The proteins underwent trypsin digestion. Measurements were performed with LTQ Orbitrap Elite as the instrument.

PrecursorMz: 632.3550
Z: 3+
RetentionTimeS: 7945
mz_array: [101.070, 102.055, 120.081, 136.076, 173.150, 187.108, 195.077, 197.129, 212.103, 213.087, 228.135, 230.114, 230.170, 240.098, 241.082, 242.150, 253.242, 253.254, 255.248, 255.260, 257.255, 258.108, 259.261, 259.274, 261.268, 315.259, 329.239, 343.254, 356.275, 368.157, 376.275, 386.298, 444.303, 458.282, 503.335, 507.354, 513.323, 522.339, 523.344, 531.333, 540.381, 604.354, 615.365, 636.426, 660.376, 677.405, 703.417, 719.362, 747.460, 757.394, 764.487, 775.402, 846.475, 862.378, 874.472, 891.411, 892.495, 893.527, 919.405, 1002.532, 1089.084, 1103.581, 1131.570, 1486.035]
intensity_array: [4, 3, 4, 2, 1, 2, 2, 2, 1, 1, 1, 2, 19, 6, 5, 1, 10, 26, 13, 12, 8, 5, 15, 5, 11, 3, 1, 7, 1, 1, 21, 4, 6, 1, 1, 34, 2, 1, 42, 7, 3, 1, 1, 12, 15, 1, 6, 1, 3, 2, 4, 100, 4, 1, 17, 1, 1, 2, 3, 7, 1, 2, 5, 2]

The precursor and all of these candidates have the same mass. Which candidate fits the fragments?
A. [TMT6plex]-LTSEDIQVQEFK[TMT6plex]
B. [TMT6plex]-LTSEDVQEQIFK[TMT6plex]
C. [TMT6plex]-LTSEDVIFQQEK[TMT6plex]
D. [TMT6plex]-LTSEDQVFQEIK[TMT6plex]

B: [TMT6plex]-LTSEDVQEQIFK[TMT6plex].

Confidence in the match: almost certain, 99%
Assignments:
101.07,immonium Q
102.06,immonium E
120.08,immonium F
228.14,internal VQ
230.11,internal QE-CO
230.17,cleaved tag
240.10,internal QE-H2O
242.15,internal QI
258.11,internal QE
315.26,a_1
343.25,b_1
376.28,y_1
444.30,b_2
503.34,a_3
513.32,b_3-H2O
523.34,y_2
531.33,b_3
636.43,y_3
660.38,b_4
747.46,y_4-NH3
757.39,b_5-H2O
764.49,y_4
775.40,b_5
846.48,a_6
874.47,b_6
893.53,y_5
1002.53,b_7
1103.58,a_8
1131.57,b_8